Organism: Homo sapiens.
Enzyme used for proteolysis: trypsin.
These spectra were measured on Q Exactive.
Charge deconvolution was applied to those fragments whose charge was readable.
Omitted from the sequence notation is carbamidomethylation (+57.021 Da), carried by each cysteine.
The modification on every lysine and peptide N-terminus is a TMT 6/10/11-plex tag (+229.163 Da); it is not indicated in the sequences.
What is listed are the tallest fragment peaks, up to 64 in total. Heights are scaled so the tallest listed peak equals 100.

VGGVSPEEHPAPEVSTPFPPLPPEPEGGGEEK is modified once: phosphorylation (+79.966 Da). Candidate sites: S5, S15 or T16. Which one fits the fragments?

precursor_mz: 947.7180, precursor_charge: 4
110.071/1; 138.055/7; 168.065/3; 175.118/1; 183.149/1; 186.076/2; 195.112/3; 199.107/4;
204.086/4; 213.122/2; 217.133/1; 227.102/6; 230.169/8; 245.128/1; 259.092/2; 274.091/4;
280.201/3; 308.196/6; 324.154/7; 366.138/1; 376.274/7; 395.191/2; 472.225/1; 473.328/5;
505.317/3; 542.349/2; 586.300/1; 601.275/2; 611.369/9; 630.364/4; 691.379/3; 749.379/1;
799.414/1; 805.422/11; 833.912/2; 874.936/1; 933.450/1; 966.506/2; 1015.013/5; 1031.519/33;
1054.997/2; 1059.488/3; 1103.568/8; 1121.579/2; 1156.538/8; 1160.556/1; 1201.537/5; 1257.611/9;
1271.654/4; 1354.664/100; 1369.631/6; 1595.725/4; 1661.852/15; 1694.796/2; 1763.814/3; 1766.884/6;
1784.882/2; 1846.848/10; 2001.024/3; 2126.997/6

Localized to S5: VGGVS[+79.9663]PEEHPAPEVSTPFPPLPPEPEGGGEEK. The ion evidence from b9 at 1201.537, b11 at 1369.631 and b13 at 1595.725 matches a modified S5 and not a modification on S15. S5 accounts for b9 at 1201.537, b11 at 1369.631 and b13 at 1595.725, which T16 cannot do.

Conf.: near certain, 99%
Interpreted peaks: 1354.664: y11 | 1031.519: y8 | 1661.852: y14 | 805.422: y6 | 1257.611: y10 | 611.369: b5-98 | 1103.568: b9-98 | 230.169: tag ion | 376.274: y1 | 324.154: int PPE | 308.196: int PPL | 2126.997: b18 | 227.102: int PE | 1369.631: b11 | 1201.537: b9 | 1015.013: b18-98^2+ | 1271.654: b11-98 | 199.107: int TP | 1595.725: b13 | 691.379: y4 | 505.317: y2 | 1763.814: b15-18 | 195.112: int PP | 966.506: b8-98 | 1694.796: b14 | 259.092: int EE | 1784.882: b16-98 | 542.349: b4 | 601.275: b9^2+ | 395.191: int PAPE | 1054.997: b18-18^2+ | 110.071: imm. H | 1160.556: y9 | 217.133: int PF-28 | 749.379: b13-98^2+ | 245.128: int PF